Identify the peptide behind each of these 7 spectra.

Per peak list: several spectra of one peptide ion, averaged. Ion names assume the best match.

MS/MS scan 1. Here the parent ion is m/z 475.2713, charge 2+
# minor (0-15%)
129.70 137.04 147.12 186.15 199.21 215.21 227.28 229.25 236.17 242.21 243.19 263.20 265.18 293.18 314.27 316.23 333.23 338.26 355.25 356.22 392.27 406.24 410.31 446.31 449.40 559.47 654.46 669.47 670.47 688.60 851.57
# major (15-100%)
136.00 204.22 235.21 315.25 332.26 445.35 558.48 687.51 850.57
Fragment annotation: y1 +K = 147.12; y2 +G = 204.22; y3 +Q = 332.26; y4 +L = 445.35; y5 +L = 558.48; y6 +E = 687.51; y7 +Y = 850.57; b2 +VY = 263.20; b3 +E = 392.27; y2-H2O = 186.15; y3-H2O = 314.27; y3-NH3 = 315.25; y6-H2O = 669.47; a2 = 235.21; imm Y = 136.00; y4+i = 446.31; y5+i = 559.47; y6+i = 688.60; y7+i = 851.57
Peptide: VYELLQGK
Est. probability: 99%

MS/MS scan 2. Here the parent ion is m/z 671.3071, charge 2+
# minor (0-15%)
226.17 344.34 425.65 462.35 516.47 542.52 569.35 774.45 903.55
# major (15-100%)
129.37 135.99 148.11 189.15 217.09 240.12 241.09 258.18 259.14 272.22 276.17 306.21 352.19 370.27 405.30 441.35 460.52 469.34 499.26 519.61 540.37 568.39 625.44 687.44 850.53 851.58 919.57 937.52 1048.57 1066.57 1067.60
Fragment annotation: y1 +E = 148.11; y2 +Q = 276.17; y3 +E = 405.30; y7 = 774.45; b4 = 469.34; b5 +V = 568.39; b6 +G = 625.44; b8 +PQ = 850.53; b9 +S = 937.52; b10 +E = 1066.57; y2-H2O = 258.18; b9-H2O = 919.57; b10-H2O = 1048.57; a4 = 441.35; a5 = 540.37; b5+i = 569.35; b8+i = 851.58; b10+i = 1067.60
Peptide: YPAHVGPQSEQE
Est. probability: 99%

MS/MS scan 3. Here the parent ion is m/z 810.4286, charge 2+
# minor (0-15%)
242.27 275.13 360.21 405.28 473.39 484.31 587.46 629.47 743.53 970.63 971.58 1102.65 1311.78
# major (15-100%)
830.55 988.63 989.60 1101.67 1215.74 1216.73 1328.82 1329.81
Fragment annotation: y7 = 629.47; y8 +N = 743.53; y9 +S = 830.55; y11 +GT = 988.63; y12 +L = 1101.67; y13 +N = 1215.74; y14 +L = 1328.82; b3 +YQL = 405.28; y5-NH3 = 484.31; y11-H2O = 970.63; y14-NH3 = 1311.78; b2-NH3 = 275.13; y11+i = 989.60; y13+i = 1216.73; y14+i = 1329.81
Peptide: YQLNLGTSNAGGGLVR
Est. probability: 90%

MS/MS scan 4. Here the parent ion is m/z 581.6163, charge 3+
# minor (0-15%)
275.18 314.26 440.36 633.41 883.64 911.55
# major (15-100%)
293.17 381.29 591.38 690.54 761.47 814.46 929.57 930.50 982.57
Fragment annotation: y7 = 761.47; y7^2 = 381.29; y9 +PA = 929.57; y11^2 +HD = 591.38; b2 +YE = 293.17; b7 = 814.46; b8 +P = 911.55; b9 +A = 982.57; b2-H2O = 275.18; y9+i = 930.50
Peptide: YEVLGHDPAPSSDTVR
Est. probability: 90%

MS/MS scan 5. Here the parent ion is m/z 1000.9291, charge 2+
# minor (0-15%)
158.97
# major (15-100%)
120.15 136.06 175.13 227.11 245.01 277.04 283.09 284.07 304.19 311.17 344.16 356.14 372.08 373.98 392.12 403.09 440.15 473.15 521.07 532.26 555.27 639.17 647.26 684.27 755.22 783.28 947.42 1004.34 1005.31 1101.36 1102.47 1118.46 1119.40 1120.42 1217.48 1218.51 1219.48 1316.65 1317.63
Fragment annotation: y1 +R = 175.13; y2 +E = 304.19; y3 +V = 403.09; y4 +E = 532.26; y5 +D = 647.26; y7 +NW = 947.42; y8 +G = 1004.34; y9 +N[Deamidated] = 1119.40; y10 +V = 1218.51; y11 +V = 1317.63; b2 +YF = 311.17; b3 +E = 440.15; b4 +D = 555.27; b5 +E = 684.27; b6 +V = 783.28; y9-H2O = 1101.36; y9-NH3 = 1102.47; a2 = 283.09; imm F = 120.15; imm W = 158.97; y8+i = 1005.31; y9+i = 1120.42; y10+i = 1219.48
Peptide: YFEDEVVN[Deamidated]GNWDEVER
Est. probability: 98%

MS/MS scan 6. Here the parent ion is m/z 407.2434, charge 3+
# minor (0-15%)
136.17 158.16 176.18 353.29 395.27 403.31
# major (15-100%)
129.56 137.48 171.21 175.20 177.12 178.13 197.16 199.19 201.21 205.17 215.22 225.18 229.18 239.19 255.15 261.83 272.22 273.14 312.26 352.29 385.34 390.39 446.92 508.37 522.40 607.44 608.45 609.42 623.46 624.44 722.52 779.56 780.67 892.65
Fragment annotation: y1 +R = 175.20; y2 +P = 272.22; y3 +I = 385.34; y4 +H = 522.40; y4^2 = 261.83; y5 +T = 623.46; y5^2 = 312.26; y6 +V = 722.52; y7 +G = 779.56; y7^2 = 390.39; y8 +L = 892.65; y8^2 = 446.92; b2 +VV = 199.19; y1-NH3 = 158.16; a2 = 171.21; y5+i = 624.44; y7+i = 780.67
Peptide: VVELGVTHIPR
Est. probability: 99%

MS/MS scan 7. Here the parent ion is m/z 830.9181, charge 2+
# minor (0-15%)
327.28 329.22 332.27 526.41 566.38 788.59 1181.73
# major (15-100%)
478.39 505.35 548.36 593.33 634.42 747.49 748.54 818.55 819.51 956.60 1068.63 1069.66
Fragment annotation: y5 = 505.35; y6 +E = 634.42; y7 +L = 747.49; y8 +A = 818.55; y9^2 +H = 478.39; y10 +L = 1068.63; y11 +L = 1181.73; b5 = 593.33; y3-NH3 = 332.27; y7+i = 748.54; y8+i = 819.51; y10+i = 1069.66
Peptide: YSDNLLHALEGVSSR
Est. probability: 99%

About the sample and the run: Taxonomy: Zea mays. Method used for fragmentation: HCD. Fragment m/z values are accurate only to about 0.5.